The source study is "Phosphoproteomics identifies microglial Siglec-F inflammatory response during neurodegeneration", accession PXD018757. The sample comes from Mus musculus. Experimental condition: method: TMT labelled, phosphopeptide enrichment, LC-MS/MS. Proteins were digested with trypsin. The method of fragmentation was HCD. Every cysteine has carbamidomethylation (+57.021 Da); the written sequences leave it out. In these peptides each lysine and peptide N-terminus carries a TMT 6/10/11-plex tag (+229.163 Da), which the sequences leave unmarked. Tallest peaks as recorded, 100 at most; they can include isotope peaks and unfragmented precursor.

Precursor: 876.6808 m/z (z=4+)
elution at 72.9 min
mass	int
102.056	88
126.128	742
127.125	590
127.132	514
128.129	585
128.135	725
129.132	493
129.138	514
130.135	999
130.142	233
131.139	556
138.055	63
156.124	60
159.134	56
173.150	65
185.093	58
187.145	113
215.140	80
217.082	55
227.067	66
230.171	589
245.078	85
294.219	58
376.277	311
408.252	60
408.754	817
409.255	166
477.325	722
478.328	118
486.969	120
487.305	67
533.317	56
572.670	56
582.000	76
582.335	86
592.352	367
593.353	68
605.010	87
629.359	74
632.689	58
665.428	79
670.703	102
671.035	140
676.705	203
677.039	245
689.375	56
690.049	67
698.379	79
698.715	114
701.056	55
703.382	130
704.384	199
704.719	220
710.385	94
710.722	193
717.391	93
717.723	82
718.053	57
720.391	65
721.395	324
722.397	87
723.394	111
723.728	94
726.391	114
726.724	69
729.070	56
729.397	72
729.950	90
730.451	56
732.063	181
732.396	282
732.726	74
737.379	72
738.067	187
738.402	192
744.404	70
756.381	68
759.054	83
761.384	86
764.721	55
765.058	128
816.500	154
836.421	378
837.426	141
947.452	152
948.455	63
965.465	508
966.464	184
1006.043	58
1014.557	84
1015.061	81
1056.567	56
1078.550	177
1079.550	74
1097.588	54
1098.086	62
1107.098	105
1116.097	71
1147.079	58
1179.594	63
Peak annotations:
ion	m/z
reporter	130.135
b(3)^2	408.754
reporter	126.128
reporter	128.135
y(2)	477.325
reporter	127.125
whole tag	230.171
reporter	128.129
reporter	131.139
reporter	127.132
reporter	129.138
y(6)	965.465
reporter	129.132
y(5)	836.421
y(3)	592.352
y(4)	721.395
y(1)	376.277
reporter	130.142
y(6)+i	966.464
y(7)	1078.550
b(3)^2+i	409.255
b(3)	816.500
y(6)-H2O	947.452
y(5)+i	837.426
y(4)-H2O	703.382
b(7)^3	486.969
y(2)+i	478.328
int(TI-CO)	187.145
b(7)^2	729.950
E immonium	102.056
y(4)+i	722.397
int(ED)	245.078
int(TI)	215.140
b(6)^2	665.428
y(7)+i	1079.550
y(3)+i	593.353
b(7)^3+i	487.305
int(ED-H2O)	227.067
y(6)-H2O+i	948.455
y(8)	1179.594
b(1)^2	294.219
b(7)^2+i	730.451
int(ES)	217.082
Candidate: KNDGVKESS[+79.9663]ES[+79.9663]TNTTIEDEDTK [less likely]; else KNDGVKESS[+79.9663]EST[+79.9663]NTTIEDEDTK [less likely]; else KNDGVKES[+79.9663]SES[+79.9663]TNTTIEDEDTK [less likely]; else KNDGVKESS[+79.9663]ESTNT[+79.9663]TIEDEDTK [less likely]
The fragments leave the site open.